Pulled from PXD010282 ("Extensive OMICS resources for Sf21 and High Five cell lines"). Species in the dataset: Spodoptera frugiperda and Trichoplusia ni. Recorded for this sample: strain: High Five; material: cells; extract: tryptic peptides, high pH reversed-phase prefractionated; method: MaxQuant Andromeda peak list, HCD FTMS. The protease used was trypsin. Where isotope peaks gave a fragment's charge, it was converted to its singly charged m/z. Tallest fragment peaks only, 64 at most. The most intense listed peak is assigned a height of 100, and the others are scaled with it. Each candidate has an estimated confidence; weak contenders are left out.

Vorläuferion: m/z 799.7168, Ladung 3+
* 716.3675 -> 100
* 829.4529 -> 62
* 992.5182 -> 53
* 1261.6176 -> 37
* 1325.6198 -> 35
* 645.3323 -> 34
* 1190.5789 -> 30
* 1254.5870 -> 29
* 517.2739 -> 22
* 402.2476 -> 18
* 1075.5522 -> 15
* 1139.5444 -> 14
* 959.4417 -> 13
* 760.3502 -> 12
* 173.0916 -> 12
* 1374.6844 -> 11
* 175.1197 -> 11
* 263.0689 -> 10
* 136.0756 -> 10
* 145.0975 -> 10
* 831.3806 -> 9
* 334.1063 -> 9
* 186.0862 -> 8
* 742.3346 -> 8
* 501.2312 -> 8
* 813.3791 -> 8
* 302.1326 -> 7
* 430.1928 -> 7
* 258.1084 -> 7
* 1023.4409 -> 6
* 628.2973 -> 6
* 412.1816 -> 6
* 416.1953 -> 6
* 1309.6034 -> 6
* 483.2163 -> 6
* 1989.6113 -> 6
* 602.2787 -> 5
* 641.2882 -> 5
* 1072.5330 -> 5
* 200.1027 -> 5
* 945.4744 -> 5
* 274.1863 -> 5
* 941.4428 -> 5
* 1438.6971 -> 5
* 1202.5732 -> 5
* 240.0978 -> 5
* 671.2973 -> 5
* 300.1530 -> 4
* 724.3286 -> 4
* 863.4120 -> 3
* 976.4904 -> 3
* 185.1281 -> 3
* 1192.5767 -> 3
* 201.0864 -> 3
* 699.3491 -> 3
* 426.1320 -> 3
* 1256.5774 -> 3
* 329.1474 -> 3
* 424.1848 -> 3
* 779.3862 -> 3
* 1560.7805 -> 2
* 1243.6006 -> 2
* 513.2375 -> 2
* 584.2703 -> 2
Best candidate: TAEQATSAAQIADM(ox)YLAQDQVR
ID confidence: 99%
Chemical formula: C99H161N29O38S
Theoretical neutral mass: 2396.1278 Da
Precursor error: +0.3 ppm
Labelled peaks:
- y1, 175.12
- y2, 274.19
- y3, 402.25
- y4, 517.27
- y5, 645.33
- y6, 716.37
- y7, 829.45
- y8, 992.52
- y9, 1139.54
- y10, 1254.59
- y11, 1325.62
- y12, 1438.70
- b2, 173.09
- b3, 302.13
- b4, 430.19
- b5, 501.23
- b6, 602.28
- b8, 760.35
- b9, 831.38
- b10, 959.44
- b11, 1072.53
- y5-NH3, 628.30
- y6-NH3, 699.35
- y9-CH4SO, 1075.55
- y10-CH4SO, 1190.58
- y11-CH4SO, 1261.62
- b4-H2O, 412.18
- b5-H2O, 483.22
- b6-H2O, 584.27
- b7-H2O, 671.30
- b8-H2O, 742.33
- b9-H2O, 813.38
- b10-H2O, 941.44
- a2, 145.10
- int. IA, 185.13
- int. QA, 200.10
- int. AE, 201.09
- int. EQ-H2O, 240.10
- int. EQ, 258.11
- int. DM(ox), 263.07
- int. IAD, 300.15
- int. AEQ, 329.15
- int. ADM(ox), 334.11
- int. DM(ox)Y, 426.13
- imm. Y, 136.08